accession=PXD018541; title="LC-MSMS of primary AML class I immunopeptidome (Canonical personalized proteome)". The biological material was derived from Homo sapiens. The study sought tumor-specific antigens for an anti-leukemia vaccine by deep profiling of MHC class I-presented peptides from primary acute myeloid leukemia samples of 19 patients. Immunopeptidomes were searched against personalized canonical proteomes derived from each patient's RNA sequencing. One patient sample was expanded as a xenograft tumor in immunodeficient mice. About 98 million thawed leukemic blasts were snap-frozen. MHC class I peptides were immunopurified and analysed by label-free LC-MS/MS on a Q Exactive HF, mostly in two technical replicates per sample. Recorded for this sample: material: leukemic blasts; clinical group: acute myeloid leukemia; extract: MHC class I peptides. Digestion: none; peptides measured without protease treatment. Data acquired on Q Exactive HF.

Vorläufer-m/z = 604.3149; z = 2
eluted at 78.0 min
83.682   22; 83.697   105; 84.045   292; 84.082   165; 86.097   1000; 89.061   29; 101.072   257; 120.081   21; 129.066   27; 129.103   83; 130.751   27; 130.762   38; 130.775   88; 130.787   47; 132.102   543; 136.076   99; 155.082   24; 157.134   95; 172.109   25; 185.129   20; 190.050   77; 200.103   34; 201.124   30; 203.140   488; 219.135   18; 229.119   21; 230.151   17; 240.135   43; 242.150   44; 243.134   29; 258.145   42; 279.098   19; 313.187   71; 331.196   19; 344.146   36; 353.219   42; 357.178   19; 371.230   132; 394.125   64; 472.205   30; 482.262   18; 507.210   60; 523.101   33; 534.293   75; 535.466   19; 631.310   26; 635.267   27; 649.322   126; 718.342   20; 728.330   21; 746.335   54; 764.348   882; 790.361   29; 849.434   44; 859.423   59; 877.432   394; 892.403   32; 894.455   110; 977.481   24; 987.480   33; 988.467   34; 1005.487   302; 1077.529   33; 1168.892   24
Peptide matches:
1) KEIYDDLQAL (confidence 99%)
Mass error: +1.7 ppm; Share of listed intensity explained: 84%; Cleavages seen: 8 of 9; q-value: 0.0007; Organism: Homo sapiens; Order not shown by the fragments: K1-E2
Identified fragments: 132.102 = y1; 203.140 = y2; 331.196 = y3; 258.145 = b2; 371.230 = b3; 534.293 = b4; 649.322 = b5; 764.348 = b6; 877.432 = b7; 1005.487 = b8; 185.129 = y2-H2O; 313.187 = y3-H2O; 240.135 = b2-H2O; 353.219 = b3-H2O; 631.310 = b5-H2O; 746.335 = b6-H2O; 859.423 = b7-H2O; 987.480 = b8-H2O; 988.467 = b8-NH3; 230.151 = a2; 849.434 = a7; 172.109 = int QA-CO; 200.103 = int QA; 201.124 = int DL-CO; 229.119 = int DL; 242.150 = int LQ; 243.134 = int EI; 279.098 = int YD; 344.146 = int DDL; 357.178 = int DLQ; 394.125 = int YDD; 472.205 = int DDLQ; 507.210 = int IYDD; 84.045 = imm(E-H2O); 84.082 = imm(K-NH3); 86.097 = imm(L/I); 101.072 = imm(Q); 136.076 = imm(Y)